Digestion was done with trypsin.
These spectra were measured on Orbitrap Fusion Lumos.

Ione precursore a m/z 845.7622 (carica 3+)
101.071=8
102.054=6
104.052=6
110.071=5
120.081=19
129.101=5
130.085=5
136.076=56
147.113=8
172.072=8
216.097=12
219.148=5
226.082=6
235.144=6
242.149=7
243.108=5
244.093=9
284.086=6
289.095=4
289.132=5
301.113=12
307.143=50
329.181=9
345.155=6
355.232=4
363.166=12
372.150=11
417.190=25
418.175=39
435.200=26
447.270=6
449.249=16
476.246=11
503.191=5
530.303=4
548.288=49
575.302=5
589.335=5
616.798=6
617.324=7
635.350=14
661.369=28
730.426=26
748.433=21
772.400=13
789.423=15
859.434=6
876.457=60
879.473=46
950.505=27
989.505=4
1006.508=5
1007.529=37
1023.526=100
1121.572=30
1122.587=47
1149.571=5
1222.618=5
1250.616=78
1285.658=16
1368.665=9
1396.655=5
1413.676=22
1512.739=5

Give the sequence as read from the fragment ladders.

The precursor, m/z 845.7622 with charge state 3+, has neutral mass 2534.265 Da.

y ladder as read from the C-terminus, with water plus a proton (19.018) as the base:
y1 147.113: +128.095 = K
y2 307.143: +160.030 = C(+57.02)
y3 435.200: +128.057 = Q
y4 548.288: +113.088 = L/I
y5 661.369: +113.081 = L/I
y6 789.423: +128.054 = Q
y7 876.457: +87.034 = S
y8 1023.526: +147.069 = F
y9 1122.587: +99.061 = V
y10 1285.658: +163.071 = Y
Subtract the last y ion from the whole peptide (MH+): 1249.61 = a gap that this step does not resolve

b series, N-terminal end first, starting from the mass of a proton (1.007):
b(n) 449.249: +448.242 = a gap that this step does not resolve
b(n) 635.350: +186.101 = tentatively S + V, order unknown
b(n) 748.433: +113.083 = L/I
b(n) 879.473: +131.040 = M
b(n) 950.505: +71.032 = A
b(n) 1007.529: +57.024 = G
b(n) 1121.572: +114.043 = N
b(n) 1250.616: +129.044 = E
b(n) 1413.676: +163.060 = Y
b(n) 1512.739: +99.063 = V

Reading, N- to C-terminus: [448.242 Da][186.101 Da]LMAGNEYVFSQLLQC(+57.02)K (unresolved stretches are given as masses). Read L as L or I.

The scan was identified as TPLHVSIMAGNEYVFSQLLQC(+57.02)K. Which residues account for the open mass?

Gap 448.242 -> TPLH (448.243)
Gap 186.101 -> VS (186.100)
Total: 2534.266 Da calculated, 2534.265 Da from the precursor.

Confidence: secure
Identified fragments:
101.071: Q immonium
102.054: E immonium
104.052: M immonium
110.071: H immonium
120.081: F immonium
129.101: y_1-18
130.085: y_1-17
136.076: Y immonium
147.113: y_1
172.072: internal-GN
216.097: internal-SQ
226.082: internal-NE-18
242.149: internal-QL
243.108: internal-AGN
244.093: internal-NE
289.095: internal-QC(+57.02)
289.132: y_2-18
301.113: internal-GNE
307.143: y_2
329.181: internal-SQL
345.155: internal-FSQ-18
355.232: internal-QLL
363.166: internal-FSQ
372.150: internal-AGNE
417.190: y_3-18
418.175: y_3-17
435.200: y_3
447.270: internal-PLHV
449.249: b_4
476.246: internal-FSQL
530.303: b_5-18
548.288: y_4
635.350: b_6
661.369: y_5
730.426: b_7-18
748.433: b_7
772.400: y_6-17
789.423: y_6
859.434: y_7-17
876.457: y_7
879.473: b_8
950.505: b_9
1006.508: y_8-17
1007.529: b_10
1023.526: y_8
1121.572: b_11
1122.587: y_9
1222.618: a_12
1250.616: b_12
1285.658: y_10
1396.655: b_13-17
1413.676: b_13
1512.739: b_14